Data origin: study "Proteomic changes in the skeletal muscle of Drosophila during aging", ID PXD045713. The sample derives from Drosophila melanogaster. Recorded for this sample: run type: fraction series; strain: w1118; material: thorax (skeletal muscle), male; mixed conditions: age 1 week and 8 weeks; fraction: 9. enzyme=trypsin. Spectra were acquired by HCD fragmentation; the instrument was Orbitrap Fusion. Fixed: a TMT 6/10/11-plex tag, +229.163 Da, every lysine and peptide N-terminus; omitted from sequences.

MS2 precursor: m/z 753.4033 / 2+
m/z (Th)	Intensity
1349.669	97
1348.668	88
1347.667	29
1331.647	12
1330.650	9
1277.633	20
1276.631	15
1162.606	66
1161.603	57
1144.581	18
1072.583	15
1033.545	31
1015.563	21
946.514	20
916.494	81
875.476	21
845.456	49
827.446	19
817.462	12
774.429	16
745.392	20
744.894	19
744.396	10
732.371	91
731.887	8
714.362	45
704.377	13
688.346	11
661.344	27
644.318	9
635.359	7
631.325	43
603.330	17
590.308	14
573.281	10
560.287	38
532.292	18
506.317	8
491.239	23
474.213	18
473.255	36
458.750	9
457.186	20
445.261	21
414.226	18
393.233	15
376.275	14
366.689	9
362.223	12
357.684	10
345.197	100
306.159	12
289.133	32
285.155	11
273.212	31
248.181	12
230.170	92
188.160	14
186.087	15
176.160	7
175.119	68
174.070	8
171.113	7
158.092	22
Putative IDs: {"DQSATIAVGQMR": "very strong, 99%"}
Formula: C59[13C]4H109N18[15N]O21S
Monoisotopic mass: 1504.7871 Da
Precursor error: +3.3 ppm
Intensity explained: 72%
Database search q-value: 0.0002
Neutral mass: 1504.792 Da
Order taken from the database: none
Peak identities: 345.197 (b1), 230.170 (cleaved tag), 732.371 (b5), 916.494 (b7), 175.119 (y1), 1162.606 (y11 iso1), 1161.603 (y11), 845.456 (b6), 714.362 (b5-H2O), 631.325 (b4), 560.287 (b3), 473.255 (b2), 289.133 (y2-NH3), 1033.545 (y10), 661.344 (y6), 491.239 (y4), 158.092 (y1-NH3), 1015.563 (b8), 445.261 (a2), 875.476 (y8), 946.514 (y9), 745.392 (p-NH3²⁺ iso1), 744.894 (p-NH3²⁺), 827.446 (b6-H2O), 532.292 (a3), 1144.581 (y11-NH3), 474.213 (y4-NH3), 603.330 (a4), 774.429 (y7), 186.087 (int. GQ), 1072.583 (b9), 590.308 (y5), 704.377 (a5), 306.159 (y2), 817.462 (a6), 285.155 (int. VGQ), 744.396 (p-H2O²⁺), 573.281 (y5-NH3), 644.318 (y6-NH3), 171.113 (int. AV)